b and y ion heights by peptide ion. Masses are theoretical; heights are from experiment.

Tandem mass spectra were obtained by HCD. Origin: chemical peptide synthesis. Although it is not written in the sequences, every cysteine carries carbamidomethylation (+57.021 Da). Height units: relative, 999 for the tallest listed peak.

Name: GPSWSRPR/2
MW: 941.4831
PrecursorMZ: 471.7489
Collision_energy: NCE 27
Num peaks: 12
155.081 704 b2
175.119 602 y1
242.114 512 b3
272.172 999 y2
351.196 448 y5(2+)
394.712 256 y6(2+)
443.238 679 y7(2+)
515.305 512 y4
671.326 794 b6
701.384 359 y5
768.379 295 b7
788.416 602 y6

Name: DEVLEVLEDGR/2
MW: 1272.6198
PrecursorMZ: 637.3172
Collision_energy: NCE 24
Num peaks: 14
232.140 180 y2
245.077 849 b2
344.145 809 b3
347.167 130 y3
457.229 200 b4
476.210 340 y4
515.282 130 y9(2+)
586.272 240 b5
589.294 619 y5
685.340 160 b6
688.362 619 y6
817.405 999 y7
930.489 889 y8
1029.557 170 y9

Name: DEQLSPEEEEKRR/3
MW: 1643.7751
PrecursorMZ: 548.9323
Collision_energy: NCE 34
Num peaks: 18
175.119 140 y1
230.161 20 y3(2+)
245.077 240 b2
294.682 30 y4(2+)
359.204 40 y5(2+)
373.135 140 b3
423.725 120 y6(2+)
459.315 30 y3
486.219 20 b4
488.246 60 y7(2+)
536.773 689 y8(2+)
580.289 999 y9(2+)
588.358 20 y4
636.831 739 y10(2+)
700.860 320 y11(2+)
717.400 20 y5
846.443 20 y6
1072.538 30 y8

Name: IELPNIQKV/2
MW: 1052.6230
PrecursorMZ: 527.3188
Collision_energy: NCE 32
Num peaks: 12
118.086 50 y1
243.134 999 b2
246.181 100 y2
349.713 130 y6(2+)
374.240 70 y3
406.255 60 y7(2+)
487.324 50 y4
567.314 40 b5
601.367 60 y5
698.420 709 y6
811.504 380 y7
940.546 150 y8